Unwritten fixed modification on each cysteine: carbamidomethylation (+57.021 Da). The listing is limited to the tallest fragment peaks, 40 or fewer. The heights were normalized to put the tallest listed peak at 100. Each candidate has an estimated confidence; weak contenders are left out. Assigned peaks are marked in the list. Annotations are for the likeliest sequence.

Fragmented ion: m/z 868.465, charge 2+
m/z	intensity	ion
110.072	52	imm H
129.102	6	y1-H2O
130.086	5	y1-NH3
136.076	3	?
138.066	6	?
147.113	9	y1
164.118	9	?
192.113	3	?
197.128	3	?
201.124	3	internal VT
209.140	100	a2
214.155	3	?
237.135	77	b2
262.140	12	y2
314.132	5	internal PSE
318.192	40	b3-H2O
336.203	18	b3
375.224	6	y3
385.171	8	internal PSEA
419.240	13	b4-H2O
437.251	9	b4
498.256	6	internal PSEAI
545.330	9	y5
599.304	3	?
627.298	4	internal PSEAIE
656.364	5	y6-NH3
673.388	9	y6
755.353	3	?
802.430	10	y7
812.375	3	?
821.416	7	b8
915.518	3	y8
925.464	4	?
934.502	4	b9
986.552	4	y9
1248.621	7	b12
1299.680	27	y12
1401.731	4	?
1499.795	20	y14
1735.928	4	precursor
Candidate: HVVTPSEAIEQGLIDK
Estimated probability: 0.99
Competing matches: none close
Modifications: none | Chemical formula: C76H126N20O26 | Explained intensity: 91% | Bond coverage: 12 of 15 | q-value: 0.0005 | Order taken from the database: H1-V2, P5-E7

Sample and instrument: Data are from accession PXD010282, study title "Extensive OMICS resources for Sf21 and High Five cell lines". Species in the dataset: Spodoptera frugiperda and Trichoplusia ni. Protease used: trypsin. Multiply charged fragments may be listed at their singly charged m/z, since the data were charge-deconvoluted.